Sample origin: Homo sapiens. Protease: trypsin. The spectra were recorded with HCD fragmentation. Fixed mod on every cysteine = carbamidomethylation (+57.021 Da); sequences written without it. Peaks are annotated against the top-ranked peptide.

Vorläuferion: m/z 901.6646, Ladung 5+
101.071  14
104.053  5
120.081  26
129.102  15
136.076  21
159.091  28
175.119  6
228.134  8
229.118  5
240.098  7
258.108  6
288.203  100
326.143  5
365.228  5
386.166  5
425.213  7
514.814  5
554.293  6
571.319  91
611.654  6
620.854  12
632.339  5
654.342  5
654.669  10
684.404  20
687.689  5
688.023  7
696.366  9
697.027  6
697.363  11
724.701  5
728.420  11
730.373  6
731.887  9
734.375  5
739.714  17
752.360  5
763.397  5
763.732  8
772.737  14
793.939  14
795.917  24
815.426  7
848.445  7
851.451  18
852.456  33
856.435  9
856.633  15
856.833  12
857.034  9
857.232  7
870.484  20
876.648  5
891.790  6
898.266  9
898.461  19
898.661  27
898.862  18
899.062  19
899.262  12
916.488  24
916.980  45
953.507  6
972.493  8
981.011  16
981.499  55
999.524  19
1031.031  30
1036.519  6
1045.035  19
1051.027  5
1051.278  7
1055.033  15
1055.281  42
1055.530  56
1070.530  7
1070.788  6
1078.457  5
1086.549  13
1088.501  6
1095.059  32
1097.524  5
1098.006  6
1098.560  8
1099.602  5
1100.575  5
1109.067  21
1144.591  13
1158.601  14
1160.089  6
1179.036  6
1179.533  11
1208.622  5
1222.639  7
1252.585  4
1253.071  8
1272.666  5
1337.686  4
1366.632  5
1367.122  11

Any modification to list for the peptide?
No reportable modification.

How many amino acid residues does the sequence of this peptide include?
A total of 38 residues.

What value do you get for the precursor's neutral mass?
The neutral mass is 4503.287 Da, from (m/z − 1.00728) × 5.

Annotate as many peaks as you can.
y1 +R at 175.119 | y2 +I at 288.203 | y9++ at 514.814 | y11++ +PD at 620.854 | y13++ +SK at 728.420 | y14++ +M at 793.939 | y15++ +D at 851.451 | y16++ +M at 916.980 | y16+++ at 611.654 | y17++ +E at 981.499 | y17+++ at 654.669 | y18++ +V at 1031.031 | y18+++ at 687.689 | y19++ +Q at 1095.059 | y19+++ at 730.373 | y20++ +V at 1144.591 | y20+++ at 763.397 | y21++ +Q at 1208.622 | y22++ +Q at 1272.666 | y23+++ +E at 891.790 | y34+++ at 1337.686 | b3 +KVH at 365.228 | b6 +EEE at 752.360 | b10++ at 632.339 | b11++ +Q at 696.366 | b12++ +A at 731.887 | b13++ +Q at 795.917 | b14++ +L at 852.456 | b15++ +Q at 916.488 | b16++ +E at 981.011 | b16+++ at 654.342 | b17++ +Q at 1045.035 | b17+++ at 697.027 | b18++ +Q at 1109.067 | b18+++ at 739.714 | b19++ +V at 1158.601 | b19+++ at 772.737 | b20++ +Q at 1222.639 | b20+++ at 815.426 | b21+++ +V at 848.445 | y19-NH3++ at 1086.549 | b16-NH3++ at 972.493 | b17-NH3++ at 1036.519 | prec-NH3^5 at 898.266 | internal QV at 228.134 | internal VE at 229.118 | internal QE-H2O at 240.098 | internal QE at 258.108 | internal QEQ at 386.166 | Imm-Q at 101.071 | Imm-M at 104.053 | y18+++ isotope at 688.023 | b17+++ isotope at 697.363 | y20+++ isotope at 763.732 | prec-NH3^5 isotope at 898.461 | prec-NH3^5 2nd isotope at 898.661 | prec-NH3^5 3rd isotope at 898.862

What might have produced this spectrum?
  KVHEEEIRELQAQLQEQQVQVEMDMSKPDLTAALRDIR [99%]
Another precursor seems to contribute: MSMKEVDEQMLNVQNKNSSYFVEWIPNNVK (4+, m/z 901.18): y5 at 571.319 | y6 at 684.404 | y7 at 870.484 | y8 at 999.524 | b9 at 1078.457